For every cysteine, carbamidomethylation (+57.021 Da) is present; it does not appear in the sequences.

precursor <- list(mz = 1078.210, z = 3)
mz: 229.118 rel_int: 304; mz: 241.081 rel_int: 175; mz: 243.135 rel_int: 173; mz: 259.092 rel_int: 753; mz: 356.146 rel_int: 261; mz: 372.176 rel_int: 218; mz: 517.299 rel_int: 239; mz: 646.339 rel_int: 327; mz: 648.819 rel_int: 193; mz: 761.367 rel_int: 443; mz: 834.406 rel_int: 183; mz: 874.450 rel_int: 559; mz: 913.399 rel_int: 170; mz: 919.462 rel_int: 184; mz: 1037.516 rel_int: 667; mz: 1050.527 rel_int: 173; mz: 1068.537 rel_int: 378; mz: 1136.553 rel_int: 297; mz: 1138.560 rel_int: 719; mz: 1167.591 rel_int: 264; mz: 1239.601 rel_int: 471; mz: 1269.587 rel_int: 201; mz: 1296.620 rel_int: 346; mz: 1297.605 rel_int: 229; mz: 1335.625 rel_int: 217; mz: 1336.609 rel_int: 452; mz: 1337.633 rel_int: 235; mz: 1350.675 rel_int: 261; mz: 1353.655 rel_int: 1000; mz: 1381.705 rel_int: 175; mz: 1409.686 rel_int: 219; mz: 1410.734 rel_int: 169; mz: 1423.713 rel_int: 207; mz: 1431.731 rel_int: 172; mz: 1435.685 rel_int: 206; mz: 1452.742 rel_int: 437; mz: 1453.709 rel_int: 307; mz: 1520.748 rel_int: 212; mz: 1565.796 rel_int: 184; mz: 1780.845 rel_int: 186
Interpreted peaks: y(5)+ (517.299); y(6)+ +E (646.339); y(7)+ +D (761.367); y(8)+ +L (874.450); y(9)+ +Y (1037.516); y(10)+ +T (1138.560); y(11)+ +T (1239.601); y(12)+ +N (1353.655); y(13)+ +V (1452.742); y(14)+ +L (1565.796); b(2)+ +EE (259.092); b(3)+ +L (372.176); b(7)+ (913.399); b(10)+ +KLD (1269.587); b(14)++ (834.406); y(12)-H2O+ (1335.625); y(12)-NH3+ (1336.609); y(13)-NH3+ (1435.685); b(2)-H2O+ (241.081); b(9)-H2O+ (1136.553); b(13)-H2O+ (1520.748); LD internal (229.118); EL internal (243.135); PEE internal (356.146)
Call: EELPEEWKLDGLVELVNTTYLDEGALEK
Confidence: confident
Mods: none | Elemental formula: C145H226N32O51 | Theoretical neutral mass: 3231.6075 Da | Source protein: Protein translocase subunit SecA (secA, A0ABM5M1H7) | Protein positions: 646-673 | Order taken from the database: P4-W7, K8-D10, G11-E14, G24-K28

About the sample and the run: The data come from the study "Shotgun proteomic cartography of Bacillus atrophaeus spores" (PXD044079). The sample was prepared from Bacillus atrophaeus ATCC 9372. Experimental condition: strain: ATCC 9372; material: spores; extract: SDS-PAGE single band, trypsin digest. Digestion enzyme: trypsin. The mass spectrometer was Q Exactive HF.